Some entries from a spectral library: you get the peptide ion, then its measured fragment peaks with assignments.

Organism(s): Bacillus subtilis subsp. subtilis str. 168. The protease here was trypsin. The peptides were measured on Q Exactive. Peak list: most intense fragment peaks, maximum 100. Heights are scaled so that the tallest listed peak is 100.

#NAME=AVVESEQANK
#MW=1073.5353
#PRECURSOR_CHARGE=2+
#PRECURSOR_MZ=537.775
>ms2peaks
118.712 | 2; 129.103 | 12 = y1-H2O; 130.086 | 2 = y1-NH3; 143.118 | 100 = a2
147.113 | 4 = y1; 171.113 | 58 = b2; 171.149 | 5; 175.119 | 4
201.124 | 14 = int. VE-CO; 212.011 | 14; 217.082 | 3 = int. ES; 225.160 | 4
229.118 | 14 = int. VE; 236.100 | 2; 244.130 | 2 = y2-NH3; 261.156 | 8 = y2
270.181 | 6 = b3; 299.061 | 2; 300.064 | 3; 332.192 | 7 = y3
345.141 | 5 = int. SEQ; 416.177 | 2 = int. SEQA; 443.222 | 2 = y4-NH3; 460.251 | 5 = y4
573.245 | 2; 589.290 | 3 = y5; 659.294 | 3 = y6-NH3; 676.326 | 31 = y6
787.356 | 7 = y7-H2O; 788.346 | 2 = y7-NH3; 805.372 | 30 = y7; 904.437 | 39 = y8
Posterior probability: 99%

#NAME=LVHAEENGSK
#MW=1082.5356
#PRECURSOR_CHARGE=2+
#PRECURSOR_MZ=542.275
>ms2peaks
110.072 | 74 = imm H; 129.102 | 28 = y1-H2O; 129.768 | 4; 130.086 | 10 = y1-NH3
147.113 | 18 = y1; 147.785 | 4; 166.060 | 5; 183.148 | 5
185.165 | 32 = a2; 200.176 | 14; 209.103 | 21 = int. HA; 211.769 | 25
213.160 | 7 = b2; 234.146 | 9 = y2; 237.135 | 10 = int. VH; 244.166 | 19
320.135 | 4; 332.207 | 5 = b3-H2O; 350.220 | 25 = b3; 405.210 | 10 = y4
663.297 | 17 = y6; 734.336 | 40 = y7; 871.390 | 100 = y8; 872.422 | 4
915.334 | 4
Posterior probability: 99%

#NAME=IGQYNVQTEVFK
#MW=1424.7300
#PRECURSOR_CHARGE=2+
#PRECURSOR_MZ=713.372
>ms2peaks
101.071 | 33 = imm Q; 129.103 | 9 = y1-H2O; 147.113 | 16 = y1; 151.516 | 3
171.050 | 4; 171.113 | 8 = b2; 174.059 | 3; 183.114 | 4
186.087 | 17; 188.140 | 4; 192.069 | 100; 194.063 | 28
203.495 | 3; 210.864 | 26; 216.124 | 4; 224.041 | 62
226.036 | 28; 271.177 | 4 = a3; 278.114 | 6; 294.181 | 25 = y2
299.171 | 26 = b3; 393.250 | 7 = y3; 508.895 | 4; 623.340 | 17 = y5
734.374 | 8 = y6-NH3; 751.401 | 16 = y6; 850.468 | 7 = y7; 964.516 | 17 = y8
1127.570 | 26 = y9; 1306.953 | 6; 1312.653 | 8 = y11
Posterior probability: 99%

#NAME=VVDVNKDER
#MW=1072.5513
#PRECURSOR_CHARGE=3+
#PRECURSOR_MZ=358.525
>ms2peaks
102.055 | 16 = imm E; 110.071 | 5; 112.087 | 4 = imm R-NH3; 113.035 | 12
115.087 | 9; 116.071 | 9; 124.795 | 3; 127.087 | 4
129.066 | 38; 129.102 | 56; 130.086 | 12; 136.076 | 20
136.133 | 3; 142.086 | 3; 143.557 | 3; 144.077 | 7
147.113 | 26; 155.082 | 38; 158.093 | 18 = y1-NH3; 169.097 | 8
171.076 | 18; 171.149 | 63 = a2; 172.071 | 8; 173.092 | 55
175.119 | 77 = y1; 181.061 | 10; 181.097 | 5; 185.163 | 4
187.108 | 70; 188.104 | 11; 199.072 | 21; 199.144 | 4 = b2
201.087 | 36; 201.122 | 5; 209.092 | 5; 210.925 | 32
215.103 | 31; 215.139 | 9; 216.098 | 35; 216.135 | 8
226.119 | 11; 234.145 | 22; 244.166 | 6; 251.156 | 9
268.164 | 7; 269.123 | 8; 272.131 | 5; 287.133 | 7 = y2-NH3
289.161 | 10; 304.161 | 84 = y2; 311.182 | 9; 331.164 | 8 = y5^2
340.162 | 8; 341.193 | 10; 342.176 | 8; 355.197 | 10
380.701 | 7 = y6^2; 404.250 | 16; 418.204 | 9; 419.188 | 10 = y3
438.064 | 4; 438.216 | 6 = y7^2; 470.073 | 3; 501.305 | 100
533.230 | 19; 547.282 | 15 = y4; 644.299 | 8 = y5-NH3; 661.327 | 47 = y5
671.337 | 4; 758.372 | 9; 758.378 | 22; 858.391 | 4 = y7-NH3
861.289 | 3; 875.420 | 4 = y7
Posterior probability: 99%

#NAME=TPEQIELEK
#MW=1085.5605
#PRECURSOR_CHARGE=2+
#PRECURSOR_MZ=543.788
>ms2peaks
102.055 | 4 = imm E; 129.066 | 2; 129.102 | 23 = y1-H2O; 130.087 | 15 = y1-NH3
147.113 | 29 = y1; 169.040 | 2; 171.113 | 4 = a2; 171.149 | 100
175.118 | 3; 181.097 | 2 = b2-H2O; 185.127 | 2; 199.108 | 76 = b2
199.144 | 56; 201.123 | 9; 209.093 | 2; 210.192 | 13
210.216 | 4; 227.103 | 49; 240.134 | 3; 256.165 | 3
258.144 | 10 = y2-H2O; 262.141 | 2; 276.155 | 10 = y2; 282.144 | 2
288.118 | 10; 300.154 | 7 = a3; 300.192 | 7; 313.150 | 4
328.150 | 10 = b3; 347.193 | 21; 363.187 | 5; 365.198 | 3
394.711 | 11; 398.239 | 2; 401.203 | 6; 426.235 | 3
436.230 | 2 = y7-NH3^2; 445.233 | 3; 460.279 | 14; 476.270 | 3
485.766 | 2; 499.295 | 2; 514.213 | 5; 527.281 | 5
530.241 | 2; 534.779 | 5 = parent-H2O^2; 567.307 | 2; 573.367 | 2
590.314 | 8; 601.279 | 2; 625.313 | 2; 627.298 | 8
628.314 | 2; 691.360 | 9; 714.364 | 3; 759.419 | 9 = y6
770.390 | 2; 788.415 | 42; 845.441 | 6; 860.469 | 50
871.445 | 3 = y7-NH3; 889.460 | 32; 955.785 | 2; 971.506 | 5
989.515 | 23
Posterior probability: 95%

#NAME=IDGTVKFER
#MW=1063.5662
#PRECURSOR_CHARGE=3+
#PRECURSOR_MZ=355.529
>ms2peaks
110.072 | 6; 112.087 | 6 = imm R-NH3; 119.867 | 5; 120.081 | 12 = imm F
126.875 | 5; 129.102 | 85; 130.087 | 12; 136.076 | 9
147.113 | 12; 155.118 | 5; 157.133 | 21; 173.055 | 5 = int. DG
173.129 | 15; 175.119 | 42 = y1; 183.113 | 15; 201.124 | 11 = a2
211.091 | 4; 211.862 | 20; 228.097 | 15; 229.119 | 5 = b2
240.134 | 5; 246.109 | 10; 249.184 | 10; 256.093 | 27 = int. DGT-H2O
260.198 | 5; 274.103 | 23 = int. DGT; 285.010 | 31; 292.164 | 4
293.477 | 4; 304.162 | 13 = y2; 304.831 | 4; 305.547 | 4
409.731 | 10 = y7-H2O^2; 451.230 | 86 = y3; 476.255 | 6; 562.291 | 5
563.063 | 4; 579.325 | 100 = y4; 678.395 | 32 = y5; 856.028 | 4
Posterior probability: 99%